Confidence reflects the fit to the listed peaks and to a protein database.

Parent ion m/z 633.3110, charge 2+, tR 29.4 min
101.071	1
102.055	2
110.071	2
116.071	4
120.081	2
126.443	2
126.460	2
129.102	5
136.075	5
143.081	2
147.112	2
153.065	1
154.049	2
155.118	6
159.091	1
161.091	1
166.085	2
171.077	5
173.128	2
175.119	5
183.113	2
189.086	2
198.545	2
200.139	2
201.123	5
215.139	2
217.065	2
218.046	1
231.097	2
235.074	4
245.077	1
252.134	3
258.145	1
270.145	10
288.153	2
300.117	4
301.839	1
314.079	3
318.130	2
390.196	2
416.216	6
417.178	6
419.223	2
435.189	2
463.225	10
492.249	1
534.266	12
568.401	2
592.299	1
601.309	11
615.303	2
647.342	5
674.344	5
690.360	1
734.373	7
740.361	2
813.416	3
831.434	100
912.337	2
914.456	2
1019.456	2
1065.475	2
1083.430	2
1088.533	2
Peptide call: LSSM[Oxidation]PSLAGSGSR (confidence 0.99)
Monoisotopic mass: 1264.6082 Da
Precursor error: -0.6 ppm
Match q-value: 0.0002
From protein: GRIP domain-containing protein (SMACR_06837, A0A8S8ZL06)
Location: 1049-1061
Organism: Sordaria macrospora
Marked peaks: 173.128 = a2, 175.119 = y1, 183.113 = b2-H2O, 201.123 = b2, 217.065 = internal SM[Oxidation]-H2O, 235.074 = internal SM[Oxidation], 270.145 = b3-H2O, 288.153 = b3, 416.216 = y9 2+, 417.178 = b4-H2O, 435.189 = b4, 463.225 = y5, 534.266 = y6, 601.309 = precursor-CH4SO 2+, 647.342 = y7, 734.373 = y8, 813.416 = y9-H2O, 831.434 = y9, 1088.533 = y12-CH4SO

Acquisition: Organism: Sordaria macrospora. The sample: strain: R19027 (wild type); genotype: wild type; genome: PRJNA391581; material: mycelium; time: 7 days; medium: BMM liquid medium; method: trypsin digestion, pH 8. The protease used was trypsin.